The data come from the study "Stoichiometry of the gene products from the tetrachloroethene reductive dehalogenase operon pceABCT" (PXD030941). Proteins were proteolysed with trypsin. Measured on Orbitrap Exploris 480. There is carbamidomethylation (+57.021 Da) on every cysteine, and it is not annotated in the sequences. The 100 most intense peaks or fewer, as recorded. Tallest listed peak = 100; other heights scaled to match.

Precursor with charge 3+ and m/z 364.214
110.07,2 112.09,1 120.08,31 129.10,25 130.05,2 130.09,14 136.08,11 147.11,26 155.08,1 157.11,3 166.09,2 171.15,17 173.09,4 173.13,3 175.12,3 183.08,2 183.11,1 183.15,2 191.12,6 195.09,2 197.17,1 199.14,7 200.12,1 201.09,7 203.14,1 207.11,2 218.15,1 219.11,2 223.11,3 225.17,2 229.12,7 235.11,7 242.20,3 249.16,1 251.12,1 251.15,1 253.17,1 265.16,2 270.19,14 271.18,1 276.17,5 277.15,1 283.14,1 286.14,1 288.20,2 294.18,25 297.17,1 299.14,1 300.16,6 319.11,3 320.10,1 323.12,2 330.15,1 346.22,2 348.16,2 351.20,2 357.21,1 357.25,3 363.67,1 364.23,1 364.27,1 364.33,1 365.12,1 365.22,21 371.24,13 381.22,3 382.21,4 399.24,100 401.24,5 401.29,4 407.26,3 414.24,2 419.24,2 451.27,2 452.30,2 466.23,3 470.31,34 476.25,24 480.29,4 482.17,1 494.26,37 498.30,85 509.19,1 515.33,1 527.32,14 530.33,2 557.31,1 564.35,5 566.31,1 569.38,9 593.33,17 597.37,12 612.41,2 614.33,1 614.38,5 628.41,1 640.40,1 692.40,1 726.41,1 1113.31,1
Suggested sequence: RLEVVEAFK - 99%
PTMs: none | Formula: C50H83N13O14 | Bonds covered: 7 of 8 | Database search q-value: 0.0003 | Order not shown by the fragments: R1-L2
Fragment ions: 112.09: immonium R-NH3; 120.08: immonium F; 129.10: y1-H2O; 130.09: y1-NH3; 147.11: y1; 171.15: int(VV-CO); 173.09: int(EA-CO); 183.08: int(EA-H2O); 183.11: y3^2; 191.12: b3-H2O^2; 199.14: int(VV); 200.12: b3^2; 201.09: int(EA); 219.11: int(AF); 229.12: int(EV); 242.20: a2; 253.17: b2-NH3; 270.19: b2; 276.17: y2-H2O; 277.15: y2-NH3; 294.18: y2; 297.17: y5^2; 300.16: int(VEA); 330.15: int(EAF-H2O); 348.16: int(EAF); 371.24: a3; 381.22: b3-H2O; 382.21: b3-NH3; 399.24: b3; 470.31: a4; 476.25: y4-H2O; 480.29: b4-H2O; 494.26: y4; 498.30: b4; 569.38: a5; 593.33: y5; 597.37: b5; 692.40: y6; 726.41: b6